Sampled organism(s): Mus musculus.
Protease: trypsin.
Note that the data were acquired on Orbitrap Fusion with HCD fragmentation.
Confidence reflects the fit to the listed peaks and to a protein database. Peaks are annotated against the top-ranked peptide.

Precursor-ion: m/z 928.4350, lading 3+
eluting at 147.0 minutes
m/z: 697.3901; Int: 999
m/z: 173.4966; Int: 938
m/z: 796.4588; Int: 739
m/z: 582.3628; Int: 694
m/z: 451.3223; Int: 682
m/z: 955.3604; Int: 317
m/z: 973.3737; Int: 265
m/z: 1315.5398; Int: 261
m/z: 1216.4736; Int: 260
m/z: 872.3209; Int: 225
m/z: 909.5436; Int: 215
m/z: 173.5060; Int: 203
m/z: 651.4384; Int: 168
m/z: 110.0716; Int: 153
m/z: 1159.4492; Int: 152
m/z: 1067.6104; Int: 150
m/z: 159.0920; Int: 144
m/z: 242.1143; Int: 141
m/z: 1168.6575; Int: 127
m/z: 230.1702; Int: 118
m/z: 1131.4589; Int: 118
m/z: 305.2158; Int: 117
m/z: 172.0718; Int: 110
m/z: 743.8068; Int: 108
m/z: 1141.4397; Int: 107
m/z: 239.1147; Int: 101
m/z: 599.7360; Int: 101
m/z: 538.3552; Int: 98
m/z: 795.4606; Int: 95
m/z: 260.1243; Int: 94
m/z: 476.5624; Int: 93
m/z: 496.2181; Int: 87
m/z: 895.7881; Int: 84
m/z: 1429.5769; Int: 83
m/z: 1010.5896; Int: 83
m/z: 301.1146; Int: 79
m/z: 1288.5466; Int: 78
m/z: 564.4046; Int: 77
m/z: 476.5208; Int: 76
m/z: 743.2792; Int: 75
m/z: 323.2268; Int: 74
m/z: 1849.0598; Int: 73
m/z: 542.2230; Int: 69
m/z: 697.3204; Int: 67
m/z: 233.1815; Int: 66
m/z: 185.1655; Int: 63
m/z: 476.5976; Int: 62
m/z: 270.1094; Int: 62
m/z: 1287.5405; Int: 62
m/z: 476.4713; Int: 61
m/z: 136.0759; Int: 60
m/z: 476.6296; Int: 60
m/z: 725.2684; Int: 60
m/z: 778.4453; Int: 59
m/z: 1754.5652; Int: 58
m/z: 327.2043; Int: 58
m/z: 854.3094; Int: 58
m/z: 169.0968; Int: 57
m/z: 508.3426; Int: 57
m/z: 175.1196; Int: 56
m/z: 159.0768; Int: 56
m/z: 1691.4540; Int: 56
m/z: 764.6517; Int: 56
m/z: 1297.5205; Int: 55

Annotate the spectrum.
imm. H 110.07
int TG 159.08
imm. W 159.09
int NG 172.07
b2 239.11
int TGT-H2O 242.11
int TGT 260.12
int NGE 301.11
intact tag 305.22
y1 451.32
b4 496.22
y2 582.36
b10-H2O^2 599.74
y3 697.39
b6-H2O 725.27
b6 743.28
b13^2 743.81
y4-H2O 778.45
y4 796.46
b7-H2O 854.31
b7 872.32
y5 909.54
b8-H2O 955.36
b8 973.37
y6 1010.59
y7 1067.61
a9 1131.46
b9-H2O 1141.44
b9 1159.45
y8 1168.66
b10 1216.47
a11 1287.54
a11+i 1288.55
b11-H2O 1297.52
b11 1315.54
b12 1429.58

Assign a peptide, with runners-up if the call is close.
1. HTQESC(cam)ETWGVNGETGTLVDMK(tmtpro) 0.99

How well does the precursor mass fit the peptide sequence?
Calculation gives m/z 928.4360, hence an error of -1.1 ppm.

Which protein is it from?
T-complex protein 1 subunit gamma (Cct3, P80318), residues 470 to 491.